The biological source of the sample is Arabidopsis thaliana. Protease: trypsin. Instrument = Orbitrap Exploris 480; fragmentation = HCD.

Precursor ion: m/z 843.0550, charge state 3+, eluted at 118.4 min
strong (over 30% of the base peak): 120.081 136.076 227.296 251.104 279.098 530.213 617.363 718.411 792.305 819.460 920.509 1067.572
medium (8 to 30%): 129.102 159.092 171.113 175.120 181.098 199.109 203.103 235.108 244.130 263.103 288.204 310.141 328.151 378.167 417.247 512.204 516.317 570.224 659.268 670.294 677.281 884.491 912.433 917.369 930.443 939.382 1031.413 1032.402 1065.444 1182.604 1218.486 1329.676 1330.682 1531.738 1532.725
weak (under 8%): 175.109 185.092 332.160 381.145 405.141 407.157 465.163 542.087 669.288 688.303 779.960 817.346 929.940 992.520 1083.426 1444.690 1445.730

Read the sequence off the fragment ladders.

The neutral mass calculated from the precursor m/z 843.0550 and charge 3+ is 2526.143 Da.

y ladder, read from the C-terminal end, beginning with water plus a proton (19.018):
y1 175.120: +156.102 = R
y2 288.204: +113.084 = L/I
y3 417.247: +129.043 = E
y4 516.317: +99.070 = V
y5 617.363: +101.046 = T
y6 718.411: +101.048 = T
y7 819.460: +101.049 = T
y8 920.509: +101.049 = T
y9 1067.572: +147.063 = F
y10 1182.604: +115.032 = D
y11 1329.676: +147.072 = F
y12 1444.690: +115.014 = D
y13 1531.738: +87.048 = S
MH+ - last y ion: 995.41 = residues left unassigned

Series: b; read from: N-terminus; start: a proton (1.007):
b2 279.098: +278.091 = a gap, perhaps D + Y, or F + M, or M + M(+15.99)
b3 378.167: +99.069 = V
b? 669.288: +291.121 = a gap, perhaps Q + Y

Across the two ladders, b 669.288 to the complement of y 1531.738: 327.13 = residues left unassigned

These singly charged ions give only part of the sequence: <gap 278.091>V<gap 291.121><gap 327.13>SDFDFTTTTVELR. L stands for leucine or isoleucine, which have the same mass.

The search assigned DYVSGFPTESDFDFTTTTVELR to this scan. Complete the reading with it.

- DY: calculated 278.090, observed 278.091
- SGF: calculated 291.122, observed 291.121
- PTE: calculated 327.143, observed 327.13
The peptide's calculated mass is 2526.144 Da.

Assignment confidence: 99%
Peak assignments: [(175.120, "y1"), (288.204, "y2"), (417.247, "y3"), (516.317, "y4"), (617.363, "y5"), (718.411, "y6"), (819.460, "y7"), (920.509, "y8"), (1067.572, "y9"), (1182.604, "y10"), (1329.676, "y11"), (1444.690, "y12"), (1531.738, "y13"), (929.940, "y16++"), (279.098, "b2"), (378.167, "b3"), (669.288, "b6"), (1065.444, "b10-H2O"), (251.104, "a2"), (171.113, "PT-CO internal"), (175.109, "TT-CO internal"), (181.098, "PT-H2O internal"), (185.092, "TT-H2O internal"), (199.109, "PT internal"), (203.103, "TT internal"), (235.108, "DF-CO internal"), (244.130, "VSG internal"), (263.103, "DF internal"), (310.141, "PTE-H2O internal"), (328.151, "PTE internal"), (465.163, "SDFD internal"), (530.213, "PTESD internal"), (677.281, "PTESDF internal"), (120.081, "imm(F)"), (136.076, "imm(Y)"), (930.443, "y16++ isotope"), (1330.682, "y11 isotope")]